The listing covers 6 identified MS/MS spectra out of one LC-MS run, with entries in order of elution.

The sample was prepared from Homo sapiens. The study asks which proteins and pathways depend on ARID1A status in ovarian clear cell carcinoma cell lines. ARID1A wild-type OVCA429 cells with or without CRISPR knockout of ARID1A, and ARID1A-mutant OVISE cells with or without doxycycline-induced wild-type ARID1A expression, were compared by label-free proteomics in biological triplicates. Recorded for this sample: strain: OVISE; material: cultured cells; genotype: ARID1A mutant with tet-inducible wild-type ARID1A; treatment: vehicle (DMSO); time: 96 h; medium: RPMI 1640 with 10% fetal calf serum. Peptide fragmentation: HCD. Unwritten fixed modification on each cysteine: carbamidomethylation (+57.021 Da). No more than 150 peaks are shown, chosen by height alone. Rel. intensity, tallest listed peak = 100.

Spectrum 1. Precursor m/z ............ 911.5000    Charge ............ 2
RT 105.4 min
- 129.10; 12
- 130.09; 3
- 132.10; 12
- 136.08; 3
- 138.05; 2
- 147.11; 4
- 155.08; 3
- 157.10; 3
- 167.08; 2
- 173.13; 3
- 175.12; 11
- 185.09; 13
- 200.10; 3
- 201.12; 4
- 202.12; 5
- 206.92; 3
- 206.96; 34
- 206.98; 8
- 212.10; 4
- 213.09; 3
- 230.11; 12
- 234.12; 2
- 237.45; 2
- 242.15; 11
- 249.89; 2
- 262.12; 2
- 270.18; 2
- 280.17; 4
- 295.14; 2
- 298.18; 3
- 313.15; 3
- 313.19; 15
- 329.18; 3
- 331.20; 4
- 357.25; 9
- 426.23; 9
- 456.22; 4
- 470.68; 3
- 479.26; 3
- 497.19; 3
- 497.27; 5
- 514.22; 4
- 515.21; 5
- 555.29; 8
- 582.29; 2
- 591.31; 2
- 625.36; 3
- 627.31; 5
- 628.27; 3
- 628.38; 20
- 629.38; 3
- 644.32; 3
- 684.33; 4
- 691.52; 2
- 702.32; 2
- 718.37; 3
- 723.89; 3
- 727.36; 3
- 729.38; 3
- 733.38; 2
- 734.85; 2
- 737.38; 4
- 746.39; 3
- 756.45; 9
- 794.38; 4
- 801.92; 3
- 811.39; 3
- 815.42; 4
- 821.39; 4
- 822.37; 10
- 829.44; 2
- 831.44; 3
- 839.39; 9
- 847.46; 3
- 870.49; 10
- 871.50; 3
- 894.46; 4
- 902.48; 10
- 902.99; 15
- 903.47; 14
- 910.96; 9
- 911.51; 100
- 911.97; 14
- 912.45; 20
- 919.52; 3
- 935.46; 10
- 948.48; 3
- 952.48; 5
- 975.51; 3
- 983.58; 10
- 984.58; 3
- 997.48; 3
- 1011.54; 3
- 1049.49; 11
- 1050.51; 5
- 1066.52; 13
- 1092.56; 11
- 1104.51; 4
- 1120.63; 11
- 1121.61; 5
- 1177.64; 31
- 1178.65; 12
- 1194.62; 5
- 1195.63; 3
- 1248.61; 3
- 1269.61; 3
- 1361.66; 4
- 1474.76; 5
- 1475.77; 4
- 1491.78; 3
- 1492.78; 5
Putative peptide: QTTSNLGHLNKPSIQAL
Conf.: high
Modifications: none
Theoretical neutral mass: 1820.9745 Da
Precursor mass error: +6.0 ppm
Annotation: 132.10 y1, 331.20 y3, 756.45 y7, 870.49 y8, 983.58 y9, 1120.63 y10, 847.46 y16(2+), 230.11 b2, 839.39 b8, 952.48 b9, 1066.52 b10, 1194.62 b11, 1491.78 b14, 746.39 b14(2+), 313.19 y3-18, 212.10 b2-18, 213.09 b2-17, 313.15 b3-18, 514.22 b5-18, 515.21 b5-17, 627.31 b6-18, 684.33 b7-18, 821.39 b8-18, 822.37 b8-17, 935.46 b9-17, 1049.49 b10-17, 1361.66 b13-17, 1474.76 b14-17, 737.38 b14-18(2+), 801.92 b15-17(2+), 202.12 a2, 902.48 parent-18(2+), 902.99 parent-17(2+), 280.17 int PSI-18, 298.18 int PSI, 329.18 int SIQ, 426.23 int PSIQ, 497.27 int PSIQA, 871.50 y8 13C, 1195.63 b11 13C, 1475.77 b14-17 13C, 1492.78 b14 13C

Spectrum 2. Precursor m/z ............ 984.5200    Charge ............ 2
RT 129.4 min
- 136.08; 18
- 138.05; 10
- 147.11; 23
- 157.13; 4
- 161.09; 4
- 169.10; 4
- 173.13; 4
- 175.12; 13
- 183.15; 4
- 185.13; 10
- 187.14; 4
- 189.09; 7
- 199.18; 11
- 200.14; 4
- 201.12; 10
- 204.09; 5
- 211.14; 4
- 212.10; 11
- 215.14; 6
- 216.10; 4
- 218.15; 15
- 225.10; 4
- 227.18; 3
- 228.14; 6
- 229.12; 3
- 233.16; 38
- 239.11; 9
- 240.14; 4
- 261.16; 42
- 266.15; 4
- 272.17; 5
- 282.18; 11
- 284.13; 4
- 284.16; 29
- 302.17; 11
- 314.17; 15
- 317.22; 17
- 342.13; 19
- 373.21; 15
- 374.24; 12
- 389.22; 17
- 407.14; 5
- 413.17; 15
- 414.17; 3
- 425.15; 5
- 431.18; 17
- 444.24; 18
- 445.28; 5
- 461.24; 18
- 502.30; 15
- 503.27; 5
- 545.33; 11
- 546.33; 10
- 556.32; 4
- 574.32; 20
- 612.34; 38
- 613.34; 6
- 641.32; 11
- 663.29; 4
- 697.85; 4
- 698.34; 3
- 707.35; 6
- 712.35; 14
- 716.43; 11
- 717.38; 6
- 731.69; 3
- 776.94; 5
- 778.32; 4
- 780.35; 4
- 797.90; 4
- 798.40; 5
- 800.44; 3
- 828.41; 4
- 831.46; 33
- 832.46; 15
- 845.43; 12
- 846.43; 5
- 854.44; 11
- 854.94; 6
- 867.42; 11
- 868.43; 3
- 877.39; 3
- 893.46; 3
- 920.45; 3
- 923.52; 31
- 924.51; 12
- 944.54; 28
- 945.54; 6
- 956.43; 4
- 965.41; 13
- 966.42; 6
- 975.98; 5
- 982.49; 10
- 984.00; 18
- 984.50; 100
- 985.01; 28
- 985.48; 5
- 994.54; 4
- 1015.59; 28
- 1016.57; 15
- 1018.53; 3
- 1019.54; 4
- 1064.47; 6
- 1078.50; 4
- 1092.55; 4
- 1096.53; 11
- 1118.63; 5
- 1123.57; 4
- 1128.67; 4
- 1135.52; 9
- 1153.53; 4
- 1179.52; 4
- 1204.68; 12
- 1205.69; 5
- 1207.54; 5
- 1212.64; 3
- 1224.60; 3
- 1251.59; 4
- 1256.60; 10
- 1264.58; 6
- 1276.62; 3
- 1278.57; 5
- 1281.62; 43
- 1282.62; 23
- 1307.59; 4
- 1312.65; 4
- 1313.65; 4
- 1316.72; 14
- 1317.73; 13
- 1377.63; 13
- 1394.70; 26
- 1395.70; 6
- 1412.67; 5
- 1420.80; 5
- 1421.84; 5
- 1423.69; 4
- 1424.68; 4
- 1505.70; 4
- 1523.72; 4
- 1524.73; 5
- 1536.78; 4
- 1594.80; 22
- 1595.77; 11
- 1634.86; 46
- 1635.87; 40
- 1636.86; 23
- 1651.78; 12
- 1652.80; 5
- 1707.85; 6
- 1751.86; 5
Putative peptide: FIIAEIGQNHQGDLDVAK
Conf.: high
Modifications: none
Theoretical neutral mass: 1967.0112 Da
Precursor mass error: +7.2 ppm
Annotation: 147.11 y1, 218.15 y2, 317.22 y3, 545.33 y5, 717.38 y7, 845.43 y8, 982.49 y9, 1096.53 y10, 1224.60 y11, 1281.62 y12, 641.32 y12(2+), 1394.70 y13, 697.85 y13(2+), 1523.72 y14, 1594.80 y15, 797.90 y15(2+), 1707.85 y16, 854.44 y16(2+), 261.16 b2, 374.24 b3, 445.28 b4, 574.32 b5, 1123.57 b10, 1423.69 b13, 712.35 b13(2+), 1536.78 b14, 1651.78 b15, 200.14 y2-18, 201.12 y2-17, 828.41 y8-17, 1264.58 y12-17, 1505.70 y14-18, 556.32 b5-18, 867.42 b16-17(2+), 233.16 a2, 546.33 a5, 1395.70 a13, 975.98 parent-17(2+), 314.17 int IAE, 798.40 y15(2+) 13C, 846.43 y8 13C, 854.94 y16(2+) 13C, 1282.62 y12 13C, 1424.68 b13 13C, 1524.73 y14 13C

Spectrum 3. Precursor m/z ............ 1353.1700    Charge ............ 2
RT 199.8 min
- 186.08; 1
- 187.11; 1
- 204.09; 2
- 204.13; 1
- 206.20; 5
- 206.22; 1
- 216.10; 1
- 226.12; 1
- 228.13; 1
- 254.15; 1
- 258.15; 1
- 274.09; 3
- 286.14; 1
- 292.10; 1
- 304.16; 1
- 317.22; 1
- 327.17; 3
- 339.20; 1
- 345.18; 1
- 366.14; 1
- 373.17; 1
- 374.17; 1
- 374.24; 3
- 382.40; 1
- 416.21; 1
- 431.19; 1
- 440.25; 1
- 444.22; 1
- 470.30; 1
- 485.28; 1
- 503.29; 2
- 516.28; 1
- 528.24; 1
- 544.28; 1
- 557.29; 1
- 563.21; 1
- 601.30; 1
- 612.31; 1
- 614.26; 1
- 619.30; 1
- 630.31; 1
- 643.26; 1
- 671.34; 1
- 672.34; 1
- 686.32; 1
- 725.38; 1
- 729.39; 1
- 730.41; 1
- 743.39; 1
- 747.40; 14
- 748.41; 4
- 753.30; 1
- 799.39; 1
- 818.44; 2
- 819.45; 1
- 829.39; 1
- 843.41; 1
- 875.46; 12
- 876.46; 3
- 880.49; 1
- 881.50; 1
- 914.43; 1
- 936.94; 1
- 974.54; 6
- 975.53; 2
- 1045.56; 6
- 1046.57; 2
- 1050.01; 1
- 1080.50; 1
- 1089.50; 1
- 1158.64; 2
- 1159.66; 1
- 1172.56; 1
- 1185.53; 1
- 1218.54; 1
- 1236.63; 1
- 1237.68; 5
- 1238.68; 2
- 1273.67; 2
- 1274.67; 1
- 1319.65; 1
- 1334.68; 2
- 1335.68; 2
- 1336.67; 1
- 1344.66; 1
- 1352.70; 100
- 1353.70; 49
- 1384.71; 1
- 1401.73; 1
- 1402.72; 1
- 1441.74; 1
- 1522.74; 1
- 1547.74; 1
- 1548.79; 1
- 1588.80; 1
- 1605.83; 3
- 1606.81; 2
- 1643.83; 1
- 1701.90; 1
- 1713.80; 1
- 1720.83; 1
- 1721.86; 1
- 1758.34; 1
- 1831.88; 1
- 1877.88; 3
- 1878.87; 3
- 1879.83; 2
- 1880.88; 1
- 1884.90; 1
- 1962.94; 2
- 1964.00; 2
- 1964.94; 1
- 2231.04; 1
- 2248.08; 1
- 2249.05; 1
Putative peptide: SVASIGDINQDGFQDIAVGAPFEGLGK
Conf.: high
Modifications: none
Theoretical neutral mass: 2704.3344 Da
Precursor mass error: -3.3 ppm
Annotation: 204.13 y2, 317.22 y3, 374.24 y4, 503.29 y5, 747.40 y7, 818.44 y8, 875.46 y9, 974.54 y10, 1045.56 y11, 1158.64 y12, 1273.67 y13, 1401.73 y14, 1548.79 y15, 1605.83 y16, 1720.83 y17, 1962.94 y19, 2248.08 y22, 187.11 b2, 258.15 b3, 345.18 b4, 630.31 b7, 743.39 b8, 485.28 y5-18, 729.39 y7-18, 1384.71 y14-17, 1588.80 y16-17, 1831.88 y18-17, 2231.04 y22-17, 1172.56 y23-17(2+), 327.17 b4-18, 440.25 b5-18, 612.31 b7-18, 725.38 b8-18, 1713.80 b17-18, 1344.66 parent-17(2+), 226.12 int GAP, 228.13 int IN, 286.14 int IGD, 373.17 int SIGD, 374.17 int PFE, 431.19 int PFEG, 748.41 y7 13C, 819.45 y8 13C, 876.46 y9 13C, 1046.57 y11 13C, 1274.67 y13 13C

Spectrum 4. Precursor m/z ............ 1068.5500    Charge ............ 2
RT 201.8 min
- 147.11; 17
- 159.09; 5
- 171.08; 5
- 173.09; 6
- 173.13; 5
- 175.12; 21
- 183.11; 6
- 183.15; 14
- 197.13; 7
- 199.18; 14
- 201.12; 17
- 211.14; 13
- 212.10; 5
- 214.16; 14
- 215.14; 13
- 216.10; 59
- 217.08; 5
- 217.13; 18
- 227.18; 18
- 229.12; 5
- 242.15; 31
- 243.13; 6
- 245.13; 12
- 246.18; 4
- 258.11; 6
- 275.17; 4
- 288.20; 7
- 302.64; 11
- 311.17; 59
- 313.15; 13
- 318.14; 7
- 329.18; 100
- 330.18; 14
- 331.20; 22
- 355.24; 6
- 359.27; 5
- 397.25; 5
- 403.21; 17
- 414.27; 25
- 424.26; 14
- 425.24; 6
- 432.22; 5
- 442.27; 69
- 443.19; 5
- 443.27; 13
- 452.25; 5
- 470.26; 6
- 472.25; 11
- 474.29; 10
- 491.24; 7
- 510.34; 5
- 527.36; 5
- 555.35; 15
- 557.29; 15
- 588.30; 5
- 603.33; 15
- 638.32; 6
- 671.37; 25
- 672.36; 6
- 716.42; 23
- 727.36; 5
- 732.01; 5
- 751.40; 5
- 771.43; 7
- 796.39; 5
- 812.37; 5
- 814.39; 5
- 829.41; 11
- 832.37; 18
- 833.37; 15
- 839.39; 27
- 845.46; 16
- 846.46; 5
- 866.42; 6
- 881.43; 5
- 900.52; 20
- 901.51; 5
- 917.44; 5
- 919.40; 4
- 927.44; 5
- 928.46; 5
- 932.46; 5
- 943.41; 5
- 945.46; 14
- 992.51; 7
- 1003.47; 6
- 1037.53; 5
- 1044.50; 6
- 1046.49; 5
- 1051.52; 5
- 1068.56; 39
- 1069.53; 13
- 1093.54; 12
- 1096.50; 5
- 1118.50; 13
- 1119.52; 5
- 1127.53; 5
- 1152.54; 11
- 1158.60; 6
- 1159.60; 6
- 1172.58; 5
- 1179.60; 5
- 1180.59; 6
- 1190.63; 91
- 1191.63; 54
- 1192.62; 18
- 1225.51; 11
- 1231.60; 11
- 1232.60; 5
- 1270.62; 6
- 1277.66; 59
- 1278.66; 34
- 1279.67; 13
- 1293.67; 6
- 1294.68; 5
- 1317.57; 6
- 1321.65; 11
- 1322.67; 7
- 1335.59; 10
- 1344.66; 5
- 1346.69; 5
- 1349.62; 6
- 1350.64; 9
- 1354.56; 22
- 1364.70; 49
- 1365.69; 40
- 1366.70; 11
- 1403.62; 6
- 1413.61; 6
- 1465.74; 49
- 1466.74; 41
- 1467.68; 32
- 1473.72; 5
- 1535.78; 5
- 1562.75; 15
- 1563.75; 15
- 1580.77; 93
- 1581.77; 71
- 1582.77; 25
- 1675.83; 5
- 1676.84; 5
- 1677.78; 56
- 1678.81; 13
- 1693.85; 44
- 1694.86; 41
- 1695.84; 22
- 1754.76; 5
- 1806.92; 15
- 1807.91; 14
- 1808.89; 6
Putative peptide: ISQLLDTSSPTFELEDLVK as its M+1 isotope
Conf.: fairly high
Modifications: none
Theoretical neutral mass: 2134.1045 Da
Annotation: 147.11 y1, 246.18 y2, 359.27 y3, 474.29 y4, 603.33 y5, 716.42 y6, 845.46 y7, 1190.63 y10, 1277.66 y11, 1364.70 y12, 1465.74 y13, 1580.77 y14, 1693.85 y15, 1806.92 y16, 201.12 b2, 329.18 b3, 442.27 b4, 555.35 b5, 771.43 b7, 1346.69 y12-18, 1562.75 y14-18, 1675.83 y15-18, 183.11 b2-18, 311.17 b3-18, 424.26 b4-18, 425.24 b4-17, 928.46 b9-17, 173.13 a2, 414.27 a4, 527.36 a5, 199.18 int LL-28, 214.16 int QL-28, 215.14 int EL-28, 216.10 int SQ, 217.08 int DT, 227.18 int LL, 229.12 int LD, 242.15 int QL, 243.13 int EL, 355.24 int QLL, 470.26 int QLLD, 330.18 b3 13C, 846.46 y7 13C, 1191.63 y10 13C, 1278.66 y11 13C, 1279.67 y11 13C2, 1365.69 y12 13C, 1366.70 y12 13C2, 1466.74 y13 13C, 1563.75 y14-18 13C, 1581.77 y14 13C, 1582.77 y14 13C2, 1676.84 y15-18 13C, 1694.86 y15 13C

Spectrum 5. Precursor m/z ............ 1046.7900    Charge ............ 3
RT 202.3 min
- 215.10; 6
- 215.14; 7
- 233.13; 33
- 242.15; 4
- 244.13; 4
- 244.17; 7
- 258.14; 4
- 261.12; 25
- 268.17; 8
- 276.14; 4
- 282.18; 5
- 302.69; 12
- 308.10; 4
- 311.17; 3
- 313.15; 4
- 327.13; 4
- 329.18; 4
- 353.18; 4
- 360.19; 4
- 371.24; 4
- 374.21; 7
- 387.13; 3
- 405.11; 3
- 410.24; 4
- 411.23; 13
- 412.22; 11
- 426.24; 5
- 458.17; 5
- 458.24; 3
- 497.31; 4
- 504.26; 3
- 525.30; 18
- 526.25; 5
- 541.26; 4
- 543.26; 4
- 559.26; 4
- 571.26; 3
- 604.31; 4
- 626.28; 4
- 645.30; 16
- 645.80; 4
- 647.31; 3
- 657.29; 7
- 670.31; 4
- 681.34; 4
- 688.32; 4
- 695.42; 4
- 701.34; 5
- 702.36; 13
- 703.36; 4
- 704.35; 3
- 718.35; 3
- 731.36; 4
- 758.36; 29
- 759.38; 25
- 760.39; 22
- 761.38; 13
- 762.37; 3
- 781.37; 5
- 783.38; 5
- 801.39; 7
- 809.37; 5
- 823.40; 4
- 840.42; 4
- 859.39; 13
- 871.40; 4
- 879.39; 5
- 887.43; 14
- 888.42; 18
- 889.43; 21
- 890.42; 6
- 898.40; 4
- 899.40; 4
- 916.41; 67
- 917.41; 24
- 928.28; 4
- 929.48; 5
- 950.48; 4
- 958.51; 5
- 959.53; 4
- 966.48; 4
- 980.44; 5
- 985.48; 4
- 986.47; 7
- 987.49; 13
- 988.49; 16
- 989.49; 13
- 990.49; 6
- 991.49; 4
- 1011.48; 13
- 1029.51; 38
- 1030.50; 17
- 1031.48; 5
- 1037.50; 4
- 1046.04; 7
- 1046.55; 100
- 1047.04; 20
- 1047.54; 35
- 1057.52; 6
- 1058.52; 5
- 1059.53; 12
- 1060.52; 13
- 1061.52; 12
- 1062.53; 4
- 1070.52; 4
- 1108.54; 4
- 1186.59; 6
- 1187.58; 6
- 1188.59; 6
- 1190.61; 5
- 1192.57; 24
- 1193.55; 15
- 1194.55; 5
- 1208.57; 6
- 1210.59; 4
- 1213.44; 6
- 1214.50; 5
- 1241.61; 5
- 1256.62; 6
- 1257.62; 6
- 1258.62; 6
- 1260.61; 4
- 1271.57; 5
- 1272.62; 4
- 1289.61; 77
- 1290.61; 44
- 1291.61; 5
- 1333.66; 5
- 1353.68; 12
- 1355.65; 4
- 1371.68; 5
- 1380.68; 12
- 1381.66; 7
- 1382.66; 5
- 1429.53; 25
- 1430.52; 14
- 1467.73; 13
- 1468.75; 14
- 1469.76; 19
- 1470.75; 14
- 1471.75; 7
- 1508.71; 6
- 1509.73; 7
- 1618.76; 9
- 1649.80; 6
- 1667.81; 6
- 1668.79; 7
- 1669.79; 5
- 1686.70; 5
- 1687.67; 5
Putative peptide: SGIPAVSFCFCEDTDYPYLGTTMDTYK
Conf.: fairly high
Modifications: only the fixed ones
Theoretical neutral mass: 3137.3344 Da
Precursor mass error: +4.4 ppm
Annotation: 411.23 y3, 526.25 y4, 657.29 y5, 859.39 y7, 916.41 y8, 1029.51 y9, 1192.57 y10, 1289.61 y11, 645.30 y11(2+), 258.14 b3, 426.24 b5, 525.30 b6, 1686.70 b15, 898.40 y8-18, 1011.48 y9-18, 497.31 a6, 268.17 int GIP, 282.18 int IPA, 374.21 int PYL, 405.11 int CED, 645.80 y11(2+) 13C, 899.40 y8-18 13C, 917.41 y8 13C, 1290.61 y11 13C, 1291.61 y11 13C2

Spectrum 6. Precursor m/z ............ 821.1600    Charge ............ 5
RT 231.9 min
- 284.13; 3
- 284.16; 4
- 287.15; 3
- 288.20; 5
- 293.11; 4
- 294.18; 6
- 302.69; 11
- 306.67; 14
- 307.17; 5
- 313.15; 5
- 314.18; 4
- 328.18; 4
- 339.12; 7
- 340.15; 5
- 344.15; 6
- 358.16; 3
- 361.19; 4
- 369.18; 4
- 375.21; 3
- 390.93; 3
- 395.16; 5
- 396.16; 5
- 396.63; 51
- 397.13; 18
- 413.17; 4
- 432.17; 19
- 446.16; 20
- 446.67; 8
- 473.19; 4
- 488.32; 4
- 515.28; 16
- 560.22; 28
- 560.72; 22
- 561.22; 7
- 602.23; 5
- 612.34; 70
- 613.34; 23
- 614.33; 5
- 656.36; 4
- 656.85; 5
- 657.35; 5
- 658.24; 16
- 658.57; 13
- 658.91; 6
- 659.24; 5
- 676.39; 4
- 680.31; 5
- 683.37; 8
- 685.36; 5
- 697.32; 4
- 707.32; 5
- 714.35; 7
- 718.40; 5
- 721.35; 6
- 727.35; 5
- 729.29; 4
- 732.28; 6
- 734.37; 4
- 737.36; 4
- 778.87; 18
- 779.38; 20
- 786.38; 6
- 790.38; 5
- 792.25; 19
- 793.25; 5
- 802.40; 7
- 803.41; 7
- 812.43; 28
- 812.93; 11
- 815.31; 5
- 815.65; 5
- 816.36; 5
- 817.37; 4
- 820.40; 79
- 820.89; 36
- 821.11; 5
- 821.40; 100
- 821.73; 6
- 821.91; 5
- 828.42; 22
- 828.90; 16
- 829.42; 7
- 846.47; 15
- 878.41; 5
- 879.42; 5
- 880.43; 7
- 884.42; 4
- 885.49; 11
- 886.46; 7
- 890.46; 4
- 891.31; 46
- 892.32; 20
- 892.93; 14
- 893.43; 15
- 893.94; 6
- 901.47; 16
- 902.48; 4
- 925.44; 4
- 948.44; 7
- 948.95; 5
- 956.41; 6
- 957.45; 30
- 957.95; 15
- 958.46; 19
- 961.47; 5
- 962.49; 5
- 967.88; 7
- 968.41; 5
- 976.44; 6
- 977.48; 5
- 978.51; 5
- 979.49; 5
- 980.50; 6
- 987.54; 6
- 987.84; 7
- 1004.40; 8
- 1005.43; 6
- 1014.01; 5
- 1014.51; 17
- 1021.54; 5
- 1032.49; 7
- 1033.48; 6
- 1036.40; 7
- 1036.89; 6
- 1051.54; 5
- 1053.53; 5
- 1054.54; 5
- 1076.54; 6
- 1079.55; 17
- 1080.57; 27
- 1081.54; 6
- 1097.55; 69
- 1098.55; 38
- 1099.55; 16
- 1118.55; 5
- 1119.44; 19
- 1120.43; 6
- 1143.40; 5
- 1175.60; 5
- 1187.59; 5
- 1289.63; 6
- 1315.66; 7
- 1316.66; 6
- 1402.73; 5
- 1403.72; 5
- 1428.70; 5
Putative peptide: HDGHDDDVIDIEDDLDDVIEEVEDSK(ac)PDTTAPPSSPK
Conf.: fairly high
Modifications: acetylation on K26
Theoretical neutral mass: 4100.7982 Da
Precursor mass error: -8.4 ppm
Annotation: 515.28 y5, 612.34 y6, 306.67 y6(2+), 683.37 y7, 1097.55 y11, 957.45 y26(3+), 1033.48 y28(3+), 339.12 b6(2+), 792.25 b7, 396.63 b7(2+), 891.31 b8, 446.16 b8(2+), 1004.40 b9, 1119.44 b10, 560.22 b10(2+), 967.88 b17(2+), 314.18 y3-17, 1079.55 y11-18, 328.18 int DVI, 340.15 int DIE-18, 344.15 int DDL, 358.16 int DIE, 473.19 int DIED, 307.17 y6(2+) 13C, 397.13 b7(2+) 13C, 446.67 b8(2+) 13C, 560.72 b10(2+) 13C, 561.22 b10(2+) 13C2, 613.34 y6 13C, 793.25 b7 13C, 892.32 b8 13C, 1098.55 y11 13C, 1120.43 b10 13C